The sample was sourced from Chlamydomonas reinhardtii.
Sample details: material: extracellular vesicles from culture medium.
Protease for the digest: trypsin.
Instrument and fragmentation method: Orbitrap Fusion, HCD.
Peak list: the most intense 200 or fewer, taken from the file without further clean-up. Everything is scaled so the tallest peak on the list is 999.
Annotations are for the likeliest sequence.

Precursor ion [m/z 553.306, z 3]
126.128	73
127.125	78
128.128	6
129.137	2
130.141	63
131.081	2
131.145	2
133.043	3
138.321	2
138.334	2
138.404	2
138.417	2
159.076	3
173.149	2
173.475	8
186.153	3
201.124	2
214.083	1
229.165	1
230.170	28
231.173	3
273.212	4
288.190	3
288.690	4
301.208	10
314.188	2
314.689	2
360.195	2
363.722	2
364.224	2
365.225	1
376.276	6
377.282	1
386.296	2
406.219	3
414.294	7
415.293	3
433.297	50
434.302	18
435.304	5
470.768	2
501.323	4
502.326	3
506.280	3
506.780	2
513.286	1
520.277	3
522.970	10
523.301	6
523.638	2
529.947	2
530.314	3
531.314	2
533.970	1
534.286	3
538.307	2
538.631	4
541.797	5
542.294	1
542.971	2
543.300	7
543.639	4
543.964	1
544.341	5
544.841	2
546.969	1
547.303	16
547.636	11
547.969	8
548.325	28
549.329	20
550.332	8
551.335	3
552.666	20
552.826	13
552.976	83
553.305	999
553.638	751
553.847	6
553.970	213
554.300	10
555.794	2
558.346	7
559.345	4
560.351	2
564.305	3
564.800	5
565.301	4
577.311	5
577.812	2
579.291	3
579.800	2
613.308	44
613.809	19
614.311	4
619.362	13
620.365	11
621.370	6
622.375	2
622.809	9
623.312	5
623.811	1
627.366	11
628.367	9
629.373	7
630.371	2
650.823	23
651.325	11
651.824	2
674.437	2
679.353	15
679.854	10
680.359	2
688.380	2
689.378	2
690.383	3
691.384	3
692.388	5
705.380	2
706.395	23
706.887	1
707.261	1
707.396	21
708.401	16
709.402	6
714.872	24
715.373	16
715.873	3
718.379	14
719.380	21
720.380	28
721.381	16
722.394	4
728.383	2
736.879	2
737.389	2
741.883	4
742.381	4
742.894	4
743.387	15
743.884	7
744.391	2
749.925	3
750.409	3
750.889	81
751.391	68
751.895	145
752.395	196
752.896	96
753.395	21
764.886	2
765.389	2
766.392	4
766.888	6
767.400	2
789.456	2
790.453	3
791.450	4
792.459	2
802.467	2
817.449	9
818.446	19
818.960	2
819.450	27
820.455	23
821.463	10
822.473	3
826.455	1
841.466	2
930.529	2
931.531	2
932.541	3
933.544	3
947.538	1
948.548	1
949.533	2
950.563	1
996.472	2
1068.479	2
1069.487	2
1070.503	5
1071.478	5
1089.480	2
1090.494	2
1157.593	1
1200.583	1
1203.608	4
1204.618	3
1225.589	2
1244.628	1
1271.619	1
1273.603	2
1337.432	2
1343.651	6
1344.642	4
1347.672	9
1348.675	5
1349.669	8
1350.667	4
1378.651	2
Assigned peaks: none
Proposed sequence: unknown